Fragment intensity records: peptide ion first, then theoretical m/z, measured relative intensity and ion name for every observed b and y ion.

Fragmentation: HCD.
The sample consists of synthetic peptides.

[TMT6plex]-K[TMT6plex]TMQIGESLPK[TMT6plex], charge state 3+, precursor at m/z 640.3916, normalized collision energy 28
<peaks>
- pico m/z 237.168, int. 9 y2++
- pico m/z 294.218, int. 3 b1++
- pico m/z 344.742, int. 7 b2++
- pico m/z 376.276, int. 11 y1
- pico m/z 410.262, int. 16 b3++
- pico m/z 473.328, int. 100 y2
- pico m/z 474.291, int. 52 b4++
- pico m/z 530.833, int. 21 b5++
- pico m/z 559.344, int. 16 b6++
- pico m/z 586.413, int. 7 y3
- pico m/z 587.428, int. 6 b1
- pico m/z 623.865, int. 39 b7++
- pico m/z 666.873, int. 4 y10++
- pico m/z 667.381, int. 45 b8++
- pico m/z 673.445, int. 14 y4
- pico m/z 688.476, int. 2 b2
- pico m/z 723.923, int. 13 b9++
- pico m/z 802.487, int. 5 y5
- pico m/z 819.516, int. 4 b3
- pico m/z 859.509, int. 23 y6
- pico m/z 947.575, int. 9 b4
- pico m/z 972.593, int. 8 y7
- pico m/z 1060.659, int. 3 b5
- pico m/z 1100.651, int. 3 y8
- pico m/z 1117.680, int. 2 b6
- pico m/z 1231.692, int. 1 y9
- pico m/z 1246.723, int. 4 b7
- pico m/z 1332.740, int. 2 y10
- pico m/z 1333.755, int. 7 b8
- pico m/z 1446.839, int. 5 b9
</peaks>

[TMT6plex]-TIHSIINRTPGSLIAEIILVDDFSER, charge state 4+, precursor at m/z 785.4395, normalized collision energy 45
<peaks>
- pico m/z 175.119, int. 60 y1
- pico m/z 291.184, int. 11 b3++
- pico m/z 304.162, int. 6 y2
- pico m/z 331.218, int. 33 b1
- pico m/z 334.700, int. 19 b4++
- pico m/z 391.194, int. 10 y3
- pico m/z 391.242, int. 5 b5++
- pico m/z 444.302, int. 36 b2
- pico m/z 447.784, int. 3 b6++
- pico m/z 473.947, int. 4 b11+++
- pico m/z 502.958, int. 10 b12+++
- pico m/z 538.262, int. 76 y4
- pico m/z 540.653, int. 6 b13+++
- pico m/z 581.361, int. 19 b3
- pico m/z 582.856, int. 11 b8++
- pico m/z 633.380, int. 8 b9++
- pico m/z 653.289, int. 51 y5
- pico m/z 668.393, int. 12 b4
- pico m/z 710.417, int. 15 b11++
- pico m/z 753.933, int. 92 b12++
- pico m/z 768.316, int. 37 y6
- pico m/z 781.477, int. 14 b5
- pico m/z 810.475, int. 100 b13++
- pico m/z 867.017, int. 45 b14++
- pico m/z 894.561, int. 7 b6
- pico m/z 902.536, int. 37 b15++
- pico m/z 967.057, int. 53 b16++
- pico m/z 980.468, int. 44 y8
- pico m/z 1093.552, int. 25 y9
- pico m/z 1206.636, int. 6 y10
</peaks>

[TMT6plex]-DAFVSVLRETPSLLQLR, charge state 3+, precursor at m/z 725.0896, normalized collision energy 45
<peaks>
- pico m/z 175.119, int. 100 y1
- pico m/z 288.203, int. 16 y2
- pico m/z 345.197, int. 60 b1
- pico m/z 413.761, int. 4 y7++
- pico m/z 416.234, int. 53 b2
- pico m/z 529.346, int. 12 y4
- pico m/z 559.332, int. 11 b8++
- pico m/z 563.303, int. 92 b3
- pico m/z 606.857, int. 1 y10++
- pico m/z 623.853, int. 7 b9++
- pico m/z 642.430, int. 8 y5
- pico m/z 662.371, int. 52 b4
- pico m/z 674.377, int. 16 b10++
- pico m/z 712.933, int. 2 y12++
- pico m/z 729.462, int. 11 y6
- pico m/z 749.403, int. 60 b5
- pico m/z 756.449, int. 3 y13++
- pico m/z 766.420, int. 38 b12++
- pico m/z 805.983, int. 2 y14++
- pico m/z 822.962, int. 16 b13++
- pico m/z 826.515, int. 46 y7
- pico m/z 848.472, int. 18 b6
- pico m/z 879.504, int. 8 b14++
- pico m/z 915.036, int. 16 y16++
- pico m/z 927.562, int. 16 y8
- pico m/z 943.533, int. 4 b15++
- pico m/z 961.556, int. 9 b7
- pico m/z 1000.075, int. 2 b16++
- pico m/z 1056.605, int. 19 y9
</peaks>

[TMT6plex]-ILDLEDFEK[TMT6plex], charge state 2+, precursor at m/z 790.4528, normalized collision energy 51
<peaks>
- pico m/z 343.254, int. 92 b1
- pico m/z 376.276, int. 37 y1
- pico m/z 456.338, int. 24 b2
- pico m/z 505.318, int. 11 y2
- pico m/z 571.365, int. 100 b3
- pico m/z 652.387, int. 9 y3
- pico m/z 684.449, int. 5 b4
- pico m/z 767.414, int. 2 y4
- pico m/z 813.492, int. 3 b5
- pico m/z 896.456, int. 1 y5
- pico m/z 928.519, int. 7 b6
</peaks>

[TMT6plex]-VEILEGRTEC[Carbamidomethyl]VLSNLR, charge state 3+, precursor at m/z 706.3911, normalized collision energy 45
<peaks>
- pico m/z 175.119, int. 96 y1
- pico m/z 288.203, int. 14 y2
- pico m/z 329.239, int. 30 b1
- pico m/z 402.246, int. 7 y3
- pico m/z 458.281, int. 100 b2
- pico m/z 489.278, int. 21 y4
- pico m/z 513.811, int. 4 b7++
- pico m/z 564.335, int. 2 b8++
- pico m/z 571.365, int. 70 b3
- pico m/z 602.362, int. 28 y5
- pico m/z 628.856, int. 18 b9++
- pico m/z 652.841, int. 14 y11++
- pico m/z 684.449, int. 35 b4
- pico m/z 701.430, int. 17 y6
- pico m/z 708.871, int. 22 b10++
- pico m/z 758.406, int. 11 b11++
- pico m/z 813.492, int. 23 b5
- pico m/z 814.948, int. 3 b12++
- pico m/z 830.446, int. 5 y14++
- pico m/z 861.461, int. 27 y7
- pico m/z 870.513, int. 8 b6
- pico m/z 894.967, int. 4 y15++
- pico m/z 915.485, int. 4 b14++
- pico m/z 990.504, int. 17 y8
- pico m/z 1091.551, int. 18 y9
- pico m/z 1256.705, int. 4 b9
</peaks>

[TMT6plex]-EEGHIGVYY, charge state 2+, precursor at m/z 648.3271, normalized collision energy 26
<peaks>
- pico m/z 182.081, int. 1 y1
- pico m/z 341.672, int. 22 b4++
- pico m/z 345.145, int. 18 y2
- pico m/z 398.214, int. 14 b5++
- pico m/z 426.724, int. 95 b6++
- pico m/z 476.258, int. 100 b7++
- pico m/z 488.255, int. 2 b2
- pico m/z 501.234, int. 2 y4
- pico m/z 545.277, int. 4 b3
- pico m/z 557.790, int. 43 b8++
- pico m/z 614.318, int. 3 y5
- pico m/z 682.336, int. 34 b4
- pico m/z 795.420, int. 14 b5
- pico m/z 852.441, int. 8 b6
- pico m/z 951.510, int. 12 b7
</peaks>

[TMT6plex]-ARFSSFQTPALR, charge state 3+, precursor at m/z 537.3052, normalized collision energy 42
<peaks>
- pico m/z 175.119, int. 100 y1
- pico m/z 228.650, int. 16 y4++
- pico m/z 229.158, int. 24 b2++
- pico m/z 279.174, int. 1 y5++
- pico m/z 288.203, int. 10 y2
- pico m/z 301.207, int. 6 b1
- pico m/z 302.692, int. 3 b3++
- pico m/z 346.208, int. 4 b4++
- pico m/z 359.240, int. 14 y3
- pico m/z 389.724, int. 13 b5++
- pico m/z 456.293, int. 81 y4
- pico m/z 463.258, int. 22 b6++
- pico m/z 527.288, int. 68 b7++
- pico m/z 557.341, int. 29 y5
- pico m/z 577.304, int. 3 y10++
- pico m/z 577.811, int. 40 b8++
- pico m/z 626.338, int. 8 b9++
- pico m/z 655.354, int. 1 y11++
- pico m/z 661.856, int. 16 b10++
- pico m/z 685.399, int. 19 y6
- pico m/z 718.398, int. 7 b11++
- pico m/z 778.441, int. 3 b5
- pico m/z 832.468, int. 8 y7
- pico m/z 919.500, int. 6 y8
- pico m/z 925.509, int. 7 b6
- pico m/z 1006.532, int. 5 y9
- pico m/z 1053.568, int. 4 b7
- pico m/z 1153.600, int. 4 y10
- pico m/z 1154.616, int. 6 b8
</peaks>

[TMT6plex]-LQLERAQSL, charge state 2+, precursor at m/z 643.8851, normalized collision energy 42
<peaks>
- pico m/z 132.102, int. 20 y1
- pico m/z 219.134, int. 27 y2
- pico m/z 343.254, int. 66 b1
- pico m/z 347.193, int. 3 y3
- pico m/z 435.274, int. 42 b5++
- pico m/z 470.793, int. 10 b6++
- pico m/z 471.313, int. 100 b2
- pico m/z 534.822, int. 13 b7++
- pico m/z 574.331, int. 36 y5
- pico m/z 578.338, int. 9 b8++
- pico m/z 584.397, int. 70 b3
- pico m/z 703.373, int. 14 y6
- pico m/z 713.440, int. 54 b4
- pico m/z 816.457, int. 15 y7
- pico m/z 869.541, int. 4 b5
- pico m/z 940.578, int. 8 b6
- pico m/z 944.516, int. 40 y8
</peaks>

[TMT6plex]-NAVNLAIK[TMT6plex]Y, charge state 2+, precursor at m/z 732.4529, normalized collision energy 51
<peaks>
- pico m/z 344.213, int. 100 b1
- pico m/z 415.250, int. 81 b2
- pico m/z 514.319, int. 39 b3
- pico m/z 539.339, int. 12 y2
- pico m/z 628.362, int. 66 b4
- pico m/z 652.423, int. 4 y3
- pico m/z 741.446, int. 14 b5
- pico m/z 812.483, int. 6 b6
</peaks>

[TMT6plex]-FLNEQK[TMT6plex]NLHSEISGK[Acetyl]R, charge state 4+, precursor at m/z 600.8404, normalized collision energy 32
<peaks>
- pico m/z 175.119, int. 13 y1
- pico m/z 377.239, int. 6 b1
- pico m/z 402.246, int. 12 y3
- pico m/z 478.251, int. 26 y8++
- pico m/z 489.278, int. 49 y4
- pico m/z 490.323, int. 4 b2
- pico m/z 513.965, int. 8 y11+++
- pico m/z 528.308, int. 46 b9+++
- pico m/z 534.793, int. 4 y9++
- pico m/z 556.651, int. 6 y12+++
- pico m/z 557.319, int. 25 b10+++
- pico m/z 602.362, int. 50 y5
- pico m/z 604.366, int. 18 b3
- pico m/z 609.866, int. 26 b6++
- pico m/z 638.028, int. 13 b12+++
- pico m/z 666.887, int. 94 b7++
- pico m/z 675.374, int. 3 y15+++
- pico m/z 723.429, int. 89 b8++
- pico m/z 731.405, int. 35 y6
- pico m/z 733.408, int. 12 b4
- pico m/z 742.748, int. 7 b15+++
- pico m/z 770.444, int. 4 y11++
- pico m/z 791.959, int. 9 b9++
- pico m/z 818.437, int. 100 y7
- pico m/z 955.496, int. 20 y8
</peaks>

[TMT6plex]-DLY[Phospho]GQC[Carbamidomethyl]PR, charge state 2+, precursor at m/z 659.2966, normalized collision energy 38
<peaks>
- pico m/z 175.119, int. 36 y1
- pico m/z 272.172, int. 79 y2
- pico m/z 345.197, int. 100 b1
- pico m/z 432.202, int. 19 y3
- pico m/z 458.281, int. 39 b2
- pico m/z 560.261, int. 4 y4
- pico m/z 617.282, int. 19 y5
- pico m/z 701.311, int. 33 b3
- pico m/z 758.332, int. 22 b4
- pico m/z 860.312, int. 13 y6
- pico m/z 886.391, int. 47 b5
- pico m/z 973.396, int. 45 y7
- pico m/z 1046.422, int. 18 b6
</peaks>